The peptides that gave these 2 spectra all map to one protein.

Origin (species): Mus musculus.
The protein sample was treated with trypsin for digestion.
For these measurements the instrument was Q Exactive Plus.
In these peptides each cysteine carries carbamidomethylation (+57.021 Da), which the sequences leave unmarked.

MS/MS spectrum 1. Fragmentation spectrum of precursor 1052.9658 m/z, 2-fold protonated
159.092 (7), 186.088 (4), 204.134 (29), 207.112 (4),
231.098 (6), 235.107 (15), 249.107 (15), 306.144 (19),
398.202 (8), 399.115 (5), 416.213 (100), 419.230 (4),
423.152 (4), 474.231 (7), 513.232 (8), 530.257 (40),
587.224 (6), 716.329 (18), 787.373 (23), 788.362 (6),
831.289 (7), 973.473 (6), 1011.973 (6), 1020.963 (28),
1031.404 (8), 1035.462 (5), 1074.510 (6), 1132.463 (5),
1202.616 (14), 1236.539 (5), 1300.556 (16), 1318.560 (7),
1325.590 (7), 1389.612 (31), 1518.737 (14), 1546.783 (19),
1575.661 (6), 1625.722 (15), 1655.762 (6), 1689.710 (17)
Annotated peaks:
m/z 204.134: y2 +GK
m/z 416.213: y4 +PD
m/z 530.257: y5 +N
m/z 716.329: y6 +W
m/z 787.373: y7 +A
m/z 973.473: y9 +SV
m/z 1074.510: y10 +T
m/z 1518.737: y14
m/z 1655.762: y15 +H
m/z 587.224: b5
m/z 831.289: b7 +ED
m/z 1031.404: b9 +SL
m/z 1132.463: b10 +T
m/z 1318.560: b12 +SV
m/z 1389.612: b13 +A
m/z 1575.661: b14 +W
m/z 1689.710: b15 +N
m/z 398.202: y4-H2O
m/z 513.232: y5-NH3
m/z 1300.556: b12-H2O
m/z 1325.590: b13-CH4SO
m/z 1625.722: b15-CH4SO
m/z 1020.963: precursor-CH4SO++
m/z 159.092: immonium W
Proposed peptide: M[Oxidation]SQSHEDSLTSVAWNPDGK
Certainty: confident, 99%

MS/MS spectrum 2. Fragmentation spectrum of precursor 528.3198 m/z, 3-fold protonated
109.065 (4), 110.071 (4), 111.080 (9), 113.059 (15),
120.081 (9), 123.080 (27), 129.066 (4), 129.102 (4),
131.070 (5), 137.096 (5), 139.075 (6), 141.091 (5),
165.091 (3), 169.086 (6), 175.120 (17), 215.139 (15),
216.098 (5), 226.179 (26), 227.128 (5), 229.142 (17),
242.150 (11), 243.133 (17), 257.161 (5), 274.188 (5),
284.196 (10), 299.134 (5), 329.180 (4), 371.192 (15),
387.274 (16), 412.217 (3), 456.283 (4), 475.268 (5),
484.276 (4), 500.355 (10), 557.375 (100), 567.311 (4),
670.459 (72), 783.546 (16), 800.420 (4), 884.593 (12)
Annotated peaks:
m/z 175.120: y1 +R
m/z 274.188: y2 +V
m/z 387.274: y3 +I
m/z 500.355: y4 +I
m/z 557.375: y5 +G
m/z 670.459: y6 +L
m/z 783.546: y7 +L
m/z 884.593: y8 +T
m/z 129.066: b2 +GA
m/z 242.150: b3 +L
m/z 371.192: b4 +E
m/z 484.276: b5 +I
m/z 800.420: b8 +SQT
m/z 257.161: y2-NH3
m/z 456.283: a5
m/z 215.139: internal TL
m/z 216.098: internal SQ
m/z 243.133: internal LE
m/z 284.196: internal LLG
m/z 329.180: internal ISQ
Proposed peptide: GALEISQTLLGIIVR
Certainty: fairly confident, 90%

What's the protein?
WD repeat-containing protein 26 (Wdr26, Q8C6G8).

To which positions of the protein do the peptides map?
GALEISQTLLGIIVR (176-190), MSQSHEDSLTSVAWNPDGK (421-439).

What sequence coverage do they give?
Residues covered: 34; residues in the protein: 641; coverage: 5%.